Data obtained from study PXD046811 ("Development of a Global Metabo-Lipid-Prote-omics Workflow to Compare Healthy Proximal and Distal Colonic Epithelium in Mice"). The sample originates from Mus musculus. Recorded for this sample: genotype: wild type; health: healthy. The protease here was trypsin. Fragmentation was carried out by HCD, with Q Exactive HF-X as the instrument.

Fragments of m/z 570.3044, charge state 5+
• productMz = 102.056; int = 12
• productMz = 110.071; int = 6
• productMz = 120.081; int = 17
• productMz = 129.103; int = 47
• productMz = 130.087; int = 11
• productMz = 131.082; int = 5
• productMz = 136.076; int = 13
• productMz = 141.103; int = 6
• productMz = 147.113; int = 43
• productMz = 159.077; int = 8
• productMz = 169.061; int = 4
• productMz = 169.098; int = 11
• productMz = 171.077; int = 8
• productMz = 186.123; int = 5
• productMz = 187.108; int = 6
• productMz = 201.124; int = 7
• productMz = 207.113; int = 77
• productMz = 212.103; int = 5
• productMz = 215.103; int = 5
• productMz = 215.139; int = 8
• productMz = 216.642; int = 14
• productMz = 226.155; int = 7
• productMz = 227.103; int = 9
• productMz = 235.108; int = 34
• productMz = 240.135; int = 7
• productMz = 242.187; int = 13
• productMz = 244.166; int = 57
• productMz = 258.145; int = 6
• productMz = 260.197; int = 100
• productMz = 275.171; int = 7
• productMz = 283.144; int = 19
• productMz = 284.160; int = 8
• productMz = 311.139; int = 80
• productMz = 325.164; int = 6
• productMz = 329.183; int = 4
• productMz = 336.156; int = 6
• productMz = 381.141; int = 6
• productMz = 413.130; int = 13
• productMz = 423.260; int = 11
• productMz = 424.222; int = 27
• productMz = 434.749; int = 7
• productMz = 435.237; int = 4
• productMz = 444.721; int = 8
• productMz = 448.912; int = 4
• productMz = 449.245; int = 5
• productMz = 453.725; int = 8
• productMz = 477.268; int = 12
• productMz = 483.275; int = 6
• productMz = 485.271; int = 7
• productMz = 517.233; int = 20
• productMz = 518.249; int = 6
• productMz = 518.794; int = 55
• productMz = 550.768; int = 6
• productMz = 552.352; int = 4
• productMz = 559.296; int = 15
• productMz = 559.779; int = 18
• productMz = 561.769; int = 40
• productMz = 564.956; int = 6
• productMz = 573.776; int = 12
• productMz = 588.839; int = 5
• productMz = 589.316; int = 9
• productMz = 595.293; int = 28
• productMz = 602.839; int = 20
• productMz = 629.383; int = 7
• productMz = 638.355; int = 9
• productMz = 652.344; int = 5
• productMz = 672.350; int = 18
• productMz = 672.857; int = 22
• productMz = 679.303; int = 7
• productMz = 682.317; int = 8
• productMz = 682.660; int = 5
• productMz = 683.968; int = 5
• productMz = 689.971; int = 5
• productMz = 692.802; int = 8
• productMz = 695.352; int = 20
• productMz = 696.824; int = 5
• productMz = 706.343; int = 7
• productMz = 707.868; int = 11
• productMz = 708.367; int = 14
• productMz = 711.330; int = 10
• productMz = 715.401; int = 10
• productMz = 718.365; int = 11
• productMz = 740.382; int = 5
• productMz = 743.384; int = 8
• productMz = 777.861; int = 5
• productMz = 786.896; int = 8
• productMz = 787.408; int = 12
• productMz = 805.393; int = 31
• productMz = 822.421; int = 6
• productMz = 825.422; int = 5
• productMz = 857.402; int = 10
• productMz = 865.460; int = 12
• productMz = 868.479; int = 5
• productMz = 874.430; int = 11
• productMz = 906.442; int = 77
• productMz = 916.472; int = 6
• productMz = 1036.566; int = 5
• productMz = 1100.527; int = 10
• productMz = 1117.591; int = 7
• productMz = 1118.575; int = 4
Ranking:
- KETAKPAAAPAPAASAAPEPLKDSAFDPK - probable, 90%
Elemental formula: C127H203N33O41
Calculated monoisotopic mass: 2846.4814 Da
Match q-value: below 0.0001
From protein: Myosin, light polypeptide 4 (Myl4, D6RFU4)
Protein positions: 10-38
Organism: Mus musculus
Neutral mass: 2846.486 Da
Residues whose order the peaks leave open: K1-E2, T3-A9, P12-A13, P18-E19, P20-D27
Peaks accounted for: 102.06 imm. E | 120.08 imm. F | 129.10 y1-18 | 130.09 y1-17 | 147.11 y1 | 226.16 y2-18 | 240.14 b2-18 | 244.17 y2 | 258.15 b2 | 434.75 b9^2 | 483.28 b10^2 | 518.79 b11^2 | 559.30 y10^2 | 602.84 b13^2 | 638.36 b14^2 | 672.35 y12^2 | 672.86 y12^2+i | 707.87 y13^2 | 708.37 y13^2+i | 743.38 y14^2 | 786.90 y15^2 | 822.42 y16^2 | 1117.59 y10
Probable second peptide in the scan: SFTSEDDLVK (2+, m/z 570.78): 235.11 b2 | 336.16 b3 | 589.32 y5 | 718.37 y6 | 805.39 y7 | 906.44 y8